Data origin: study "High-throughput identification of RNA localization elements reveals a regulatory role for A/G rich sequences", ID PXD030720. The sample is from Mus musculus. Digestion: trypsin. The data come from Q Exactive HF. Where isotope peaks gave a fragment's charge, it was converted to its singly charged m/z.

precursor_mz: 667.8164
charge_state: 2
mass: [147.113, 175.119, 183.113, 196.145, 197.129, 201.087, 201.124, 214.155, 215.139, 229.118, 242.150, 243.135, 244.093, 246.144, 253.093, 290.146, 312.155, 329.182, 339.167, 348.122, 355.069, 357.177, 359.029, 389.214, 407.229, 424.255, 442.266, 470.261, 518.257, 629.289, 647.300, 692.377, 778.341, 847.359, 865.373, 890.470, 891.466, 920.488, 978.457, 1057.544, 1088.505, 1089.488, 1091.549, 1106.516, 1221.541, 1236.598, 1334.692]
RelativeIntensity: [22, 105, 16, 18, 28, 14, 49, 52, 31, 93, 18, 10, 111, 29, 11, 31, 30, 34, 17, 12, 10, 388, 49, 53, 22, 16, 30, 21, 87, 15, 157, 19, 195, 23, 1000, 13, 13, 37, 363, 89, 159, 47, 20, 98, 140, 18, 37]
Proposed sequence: IDQISMEEVDR
Posterior probability: 99%
Theoretical neutral mass: 1333.6184 Da
Precursor mass error: -0.1 ppm
Bonds covered: 10 of 10
From protein: Developmentally-regulated GTP-binding protein 2 (Drg2, Q9QXB9)
Organism: Mus musculus
Annotation: 865.37 -> y7, 357.18 -> b3, 978.46 -> y8, 778.34 -> y6, 1088.51 -> y9-H2O, 647.30 -> y5, 1221.54 -> y10, 244.09 -> int. DQ, 175.12 -> y1, 1106.52 -> y9, 229.12 -> b2, 518.26 -> y4, 389.21 -> y3, 214.16 -> int. QI-CO, 201.12 -> a2, 1089.49 -> y9-NH3, 329.18 -> a3, 290.15 -> y2, 442.27 -> a4, 847.36 -> y7-H2O, 470.26 -> b4, 242.15 -> int. QI, 339.17 -> b3-H2O, 629.29 -> y5-H2O, 348.12 -> int. SME